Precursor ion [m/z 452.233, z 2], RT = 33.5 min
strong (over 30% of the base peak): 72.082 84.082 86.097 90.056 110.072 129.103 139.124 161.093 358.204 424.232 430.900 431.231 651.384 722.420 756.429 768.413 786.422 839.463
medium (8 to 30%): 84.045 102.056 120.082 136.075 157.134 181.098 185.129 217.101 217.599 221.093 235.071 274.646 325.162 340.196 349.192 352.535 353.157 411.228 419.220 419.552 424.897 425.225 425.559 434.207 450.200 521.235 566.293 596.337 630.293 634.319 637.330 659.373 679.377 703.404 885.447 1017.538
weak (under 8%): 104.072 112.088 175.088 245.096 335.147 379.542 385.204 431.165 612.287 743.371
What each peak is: 90.056: y1, 161.093: y2, 659.373: y7, 756.429: y8, 245.096: b2, 431.165: b4, 630.293: b6, 743.371: b7, 181.098: b2-CH4SO, 566.293: b6-CH4SO, 612.287: b6-H2O, 679.377: b7-CH4SO, 217.101: a2, 84.082: imm K-NH3, 86.097: imm L/I
Best match: M[+15.9949]PDAKAIAA
Estimated confidence: high, 99%
Mods: oxidation on M1; Chemical formula: C38H66N10O13S; Intensity explained: 26%; Source protein: Chromodomain-helicase-DNA-binding protein 7 (CHD7, Q9P2D1); Protein positions: 1823-1831; Species: Homo sapiens; Neutral mass: 902.451 Da

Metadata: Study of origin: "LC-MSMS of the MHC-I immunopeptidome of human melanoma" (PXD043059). The sample originates from Homo sapiens. Sample details: extract: MHC class I immunoprecipitated peptides. These are peptides measured without any protease digest. Instrument used: orbitrap.